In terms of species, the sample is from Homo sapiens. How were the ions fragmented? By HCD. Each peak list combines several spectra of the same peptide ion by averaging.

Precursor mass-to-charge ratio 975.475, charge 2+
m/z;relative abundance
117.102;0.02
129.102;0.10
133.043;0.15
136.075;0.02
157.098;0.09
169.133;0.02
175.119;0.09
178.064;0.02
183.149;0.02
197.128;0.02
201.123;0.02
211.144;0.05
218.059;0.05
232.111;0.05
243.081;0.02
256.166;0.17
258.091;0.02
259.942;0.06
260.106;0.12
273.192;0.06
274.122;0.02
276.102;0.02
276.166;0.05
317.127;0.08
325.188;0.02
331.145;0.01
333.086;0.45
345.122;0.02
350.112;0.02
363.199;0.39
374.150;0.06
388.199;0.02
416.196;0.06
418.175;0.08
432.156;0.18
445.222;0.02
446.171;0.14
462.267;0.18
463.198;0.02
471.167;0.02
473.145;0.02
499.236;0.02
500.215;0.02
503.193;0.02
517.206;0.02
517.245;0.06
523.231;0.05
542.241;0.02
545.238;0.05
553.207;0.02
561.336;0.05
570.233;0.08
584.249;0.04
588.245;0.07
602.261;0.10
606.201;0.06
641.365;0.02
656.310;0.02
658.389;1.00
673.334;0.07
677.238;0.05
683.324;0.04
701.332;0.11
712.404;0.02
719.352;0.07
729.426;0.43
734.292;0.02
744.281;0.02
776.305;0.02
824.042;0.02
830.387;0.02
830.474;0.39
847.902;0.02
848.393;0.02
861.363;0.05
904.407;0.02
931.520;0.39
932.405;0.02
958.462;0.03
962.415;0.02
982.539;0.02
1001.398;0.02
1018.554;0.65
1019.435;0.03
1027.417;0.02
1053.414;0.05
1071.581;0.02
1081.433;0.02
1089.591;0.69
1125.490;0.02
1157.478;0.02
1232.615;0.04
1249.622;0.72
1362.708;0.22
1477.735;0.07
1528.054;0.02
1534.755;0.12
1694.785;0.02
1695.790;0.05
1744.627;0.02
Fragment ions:
a2 129.10
immonium C(cam) 133.04
b2 157.10
internal PV-CO 169.13
y1 175.12
internal PV 197.13
internal C(cam)G 218.06
internal VC(cam)-CO 232.11
b3 256.17
internal VC(cam) 260.11
internal LC(cam) 274.12
y2 276.17
internal VC(cam)G 317.13
internal C(cam)GD 333.09
y3 363.20
a4 388.20
b4 416.20
internal VC(cam)GD 432.16
internal C(cam)GDL 446.17
y4 462.27
y5 561.34
b6-H2O 570.23
b6 588.25
y6-NH3 641.37
y6 658.39
a7 673.33
b7-H2O 683.32
b7 701.33
y7-NH3 712.40
y7 729.43
y8 830.47
y16^2+ 847.90
y16^2+ 13C 848.39
b8 861.36
a9 904.41
y9 931.52
b9 932.41
y10 1018.55
b10 1019.44
y11-H2O 1071.58
y11 1089.59
y12 1249.62
y13 1362.71
y14 1477.74
y15 1534.76
y16 1694.79
y16 13C 1695.79
Putative peptide: GVVC(cam)GDLC(cam)ASTTAPVVSTR (confidence 99%)
PTMs: carbamidomethylation on C4 and carbamidomethylation on C8
Matched intensity: 83%
Bond coverage: 17 of 18
Organism: Homo sapiens